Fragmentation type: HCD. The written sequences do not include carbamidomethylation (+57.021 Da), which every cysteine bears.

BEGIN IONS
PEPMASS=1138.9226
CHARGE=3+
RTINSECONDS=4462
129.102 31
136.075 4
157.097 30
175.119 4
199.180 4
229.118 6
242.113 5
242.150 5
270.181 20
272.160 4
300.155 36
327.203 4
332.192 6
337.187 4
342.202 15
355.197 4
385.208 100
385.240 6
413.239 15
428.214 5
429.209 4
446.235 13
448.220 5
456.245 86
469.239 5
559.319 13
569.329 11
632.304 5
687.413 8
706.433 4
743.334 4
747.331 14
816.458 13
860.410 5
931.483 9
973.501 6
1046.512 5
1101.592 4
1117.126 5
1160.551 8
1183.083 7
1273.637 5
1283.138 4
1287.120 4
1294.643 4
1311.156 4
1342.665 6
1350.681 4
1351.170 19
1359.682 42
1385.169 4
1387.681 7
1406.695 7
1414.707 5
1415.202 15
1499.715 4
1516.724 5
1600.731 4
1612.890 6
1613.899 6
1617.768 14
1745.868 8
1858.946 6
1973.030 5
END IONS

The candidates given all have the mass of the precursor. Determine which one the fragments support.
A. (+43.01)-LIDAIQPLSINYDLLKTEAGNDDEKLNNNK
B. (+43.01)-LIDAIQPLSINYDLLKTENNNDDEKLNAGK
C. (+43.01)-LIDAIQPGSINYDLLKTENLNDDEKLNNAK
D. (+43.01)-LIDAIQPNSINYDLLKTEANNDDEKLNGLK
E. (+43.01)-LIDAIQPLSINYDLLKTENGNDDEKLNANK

C; (+43.01)-LIDAIQPGSINYDLLKTENLNDDEKLNNAK.

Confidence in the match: 0.99
Matched peaks: a1 = 129.102 | Y immonium = 136.075 | b1 = 157.097 | internal ID = 229.118 | internal PGS = 242.113 | internal IQ = 242.150 | b2 = 270.181 | internal IDA = 300.155 | y3 = 332.192 | internal DLL = 342.202 | internal PGSI = 355.197 | b3 = 385.208 | internal IDAI = 413.239 | internal DAIQ = 428.214 | y4-17 = 429.209 | y4 = 446.235 | b4 = 456.245 | internal PGSIN = 469.239 | y5 = 559.319 | b5 = 569.329 | internal PGSINY = 632.304 | y6 = 687.413 | y7 = 816.458 | y8 = 931.483 | y9 = 1046.512 | y10 = 1160.551 | y11 = 1273.637 | y23^2 = 1311.156 | y24-18^2 = 1350.681 | y24-17^2 = 1351.170 | y24^2 = 1359.682 | y12 = 1387.681 | y25-18^2 = 1414.707 | y25-17^2 = 1415.202 | y13 = 1516.724 | y14-17 = 1600.731 | y14 = 1617.768 | y15 = 1745.868 | y16 = 1858.946